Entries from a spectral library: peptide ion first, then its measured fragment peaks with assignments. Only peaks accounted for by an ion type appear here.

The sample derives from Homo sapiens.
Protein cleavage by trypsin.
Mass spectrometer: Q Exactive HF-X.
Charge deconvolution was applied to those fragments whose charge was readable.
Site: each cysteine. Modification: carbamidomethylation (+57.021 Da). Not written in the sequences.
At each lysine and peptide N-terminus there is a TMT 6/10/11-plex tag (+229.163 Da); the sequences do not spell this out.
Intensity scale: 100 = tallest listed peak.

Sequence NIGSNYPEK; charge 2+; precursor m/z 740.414
136.076 / 8 imm(Y)
230.171 / 100 cleaved tag
316.219 / 13 a1
344.214 / 54 b1
376.276 / 40 y1
429.303 / 17 a2
457.298 / 17 b2
505.319 / 4 y2
514.320 / 10 b3
573.358 / 4 a4
584.362 / 7 y3-H2O
601.351 / 8 b4
602.373 / 61 y3
687.400 / 5 a5
715.396 / 31 b5
765.436 / 13 y4
850.464 / 15 a6
878.462 / 21 b6
966.514 / 7 y6
1023.534 / 15 y7
1104.553 / 5 b8
1136.618 / 6 y8
1479.815 / 78 p
Reliability: secure